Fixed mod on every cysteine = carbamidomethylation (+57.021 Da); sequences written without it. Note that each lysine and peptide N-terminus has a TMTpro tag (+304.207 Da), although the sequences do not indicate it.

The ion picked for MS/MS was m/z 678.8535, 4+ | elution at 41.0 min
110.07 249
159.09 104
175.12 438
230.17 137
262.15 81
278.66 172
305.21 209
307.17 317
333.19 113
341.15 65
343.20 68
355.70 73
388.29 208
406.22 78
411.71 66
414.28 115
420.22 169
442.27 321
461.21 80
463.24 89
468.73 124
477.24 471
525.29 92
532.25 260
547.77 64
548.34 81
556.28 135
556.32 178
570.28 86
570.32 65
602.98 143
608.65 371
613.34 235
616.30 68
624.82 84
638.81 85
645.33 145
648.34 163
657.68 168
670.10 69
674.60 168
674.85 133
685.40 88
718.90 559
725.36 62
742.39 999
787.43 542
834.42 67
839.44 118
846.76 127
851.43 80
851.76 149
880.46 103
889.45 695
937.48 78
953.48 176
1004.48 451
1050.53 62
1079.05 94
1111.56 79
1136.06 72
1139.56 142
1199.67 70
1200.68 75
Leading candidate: HNGPENWHKDFPIANGDR
Match probability: 99%
Calculated mass: 2711.3814 Da
Precursor error: +1.3 ppm
Backbone bonds with an ion: 15 of 17
Neutral mass: 2711.385 Da
Residues the ladder does not order: N15-D17
Assigned peaks:
mz,ion
175.12,y1
461.21,y4
532.25,y5
645.33,y6
742.39,y7
889.45,y8
1004.48,y9
718.90,y10 2+
787.43,y11 2+
525.29,y11 3+
880.46,y12 2+
937.48,y13 2+
1050.53,y15 2+
1079.05,y16 2+
1136.06,y17 2+
442.27,b1
556.32,b2
278.66,b2 2+
613.34,b3
307.17,b3 2+
355.70,b4 2+
839.44,b5
420.22,b5 2+
953.48,b6
477.24,b6 2+
1139.56,b7
570.28,b7 2+
638.81,b8 2+
570.32,b9 3+
608.65,b10 3+
657.68,b11 3+
725.36,y7-NH3
411.71,b5-NH3 2+
468.73,b6-NH3 2+
414.28,a1
1111.56,a7
674.60,precursor-NH3 4+
341.15,internal PEN
548.34,internal KD
685.40,internal HKD
110.07,immonium H
159.09,immonium W
305.21,cleaved tag
674.85,precursor-NH3 4+ 13C

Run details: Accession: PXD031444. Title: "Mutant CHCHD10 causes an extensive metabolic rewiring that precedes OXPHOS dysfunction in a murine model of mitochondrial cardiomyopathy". The sample was prepared from Mus musculus. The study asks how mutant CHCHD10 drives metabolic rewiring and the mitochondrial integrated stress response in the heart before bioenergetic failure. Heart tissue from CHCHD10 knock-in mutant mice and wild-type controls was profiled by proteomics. Conditions of this sample: material: heart. The peptides come from proteins digested with trypsin. Which instrument and fragmentation? Orbitrap Fusion Lumos and HCD.